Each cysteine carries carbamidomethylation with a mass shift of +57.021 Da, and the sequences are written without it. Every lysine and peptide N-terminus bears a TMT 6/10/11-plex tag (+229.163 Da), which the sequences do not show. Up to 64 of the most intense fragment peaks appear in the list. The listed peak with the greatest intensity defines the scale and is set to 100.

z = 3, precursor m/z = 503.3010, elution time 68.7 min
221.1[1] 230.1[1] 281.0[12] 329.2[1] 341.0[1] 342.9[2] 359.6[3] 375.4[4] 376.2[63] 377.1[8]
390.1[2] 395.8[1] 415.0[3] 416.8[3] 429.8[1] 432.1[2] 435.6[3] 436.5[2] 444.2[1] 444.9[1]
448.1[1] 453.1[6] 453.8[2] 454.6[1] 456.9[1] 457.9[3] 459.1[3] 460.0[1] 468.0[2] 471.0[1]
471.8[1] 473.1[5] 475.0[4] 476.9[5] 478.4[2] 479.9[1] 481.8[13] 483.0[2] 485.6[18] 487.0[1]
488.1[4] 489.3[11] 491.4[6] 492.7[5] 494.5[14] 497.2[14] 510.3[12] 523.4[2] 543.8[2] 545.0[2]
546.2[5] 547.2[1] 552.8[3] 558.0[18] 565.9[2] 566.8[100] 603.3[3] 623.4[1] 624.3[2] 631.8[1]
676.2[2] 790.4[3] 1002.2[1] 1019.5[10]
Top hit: VSFLNDGGLK
Est. probability: 99%
PTMs: only the fixed ones
Molecular formula: C63[13C]8H116N14[15N]2O19
Matched intensity: 63%
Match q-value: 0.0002
Source protein: Contactin-3 (Cntn3, Q07409)
Protein positions: 456-465
Protein's organism: Mus musculus
Precursor neutral mass: 1506.881 Da
Order not fixed by the main ion series: V1-L4
Peaks accounted for:
566.8  b9²⁺
376.2  y1
558.0  b9-H2O²⁺
497.2  precursor-H2O³⁺
481.8  b7²⁺
510.3  b8²⁺
489.3  y2
1019.5  b8
377.1  y1 isotope
603.3  y4
790.4  b5
416.8  y6²⁺
359.6  y5²⁺
676.2  b4

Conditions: The sample material stems from Mus musculus. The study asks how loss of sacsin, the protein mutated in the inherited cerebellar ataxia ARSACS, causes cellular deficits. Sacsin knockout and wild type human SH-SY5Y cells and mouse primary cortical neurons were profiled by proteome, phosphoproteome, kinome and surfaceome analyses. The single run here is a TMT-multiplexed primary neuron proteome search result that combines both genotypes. The protein sample was treated with trypsin for digestion. Fragmentation mode: CID. MS2 resolution: low (0.5 m/z tolerance).